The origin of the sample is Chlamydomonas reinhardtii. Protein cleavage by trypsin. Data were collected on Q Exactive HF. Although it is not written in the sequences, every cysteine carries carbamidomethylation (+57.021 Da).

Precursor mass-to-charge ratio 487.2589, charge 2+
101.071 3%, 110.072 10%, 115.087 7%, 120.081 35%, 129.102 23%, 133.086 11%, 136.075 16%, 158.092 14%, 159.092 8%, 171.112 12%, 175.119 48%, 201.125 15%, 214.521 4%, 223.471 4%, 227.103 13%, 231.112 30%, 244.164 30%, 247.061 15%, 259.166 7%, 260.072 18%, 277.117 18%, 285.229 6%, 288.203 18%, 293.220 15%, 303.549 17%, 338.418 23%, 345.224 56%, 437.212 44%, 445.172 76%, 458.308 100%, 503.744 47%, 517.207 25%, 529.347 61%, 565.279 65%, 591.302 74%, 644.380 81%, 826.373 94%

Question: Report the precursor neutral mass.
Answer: The expression (m/z − 1.00728) × 2 evaluates to 972.503 Da.

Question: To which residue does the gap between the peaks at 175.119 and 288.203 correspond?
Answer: Spacing 113.084 -> leucine or isoleucine (L/I), residue mass 113.084.

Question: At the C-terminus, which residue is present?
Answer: R, arginine.

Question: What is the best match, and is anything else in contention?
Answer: [-17.0265]-QFADALGIR
Assignment confidence: near certain
Could also be: none

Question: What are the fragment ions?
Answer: {"y4": 458.308, "b4": 445.172, "y5": 529.347, "y3": 345.224, "y1": 175.119, "immonium F": 120.081, "a2": 231.112, "y2": 288.203, "y1-17": 158.092, "int(LG)": 171.112, "immonium Q": 101.071}

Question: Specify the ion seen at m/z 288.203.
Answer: The ion observed at m/z 288.203 is y2. It represents the last 2 residues (IR), charge 1+.

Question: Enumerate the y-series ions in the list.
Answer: y1, y2, y3, y4 and y5.

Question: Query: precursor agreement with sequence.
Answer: Calculation gives m/z 487.2587, hence an error of +0.4 ppm.

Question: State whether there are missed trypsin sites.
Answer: Count: 0.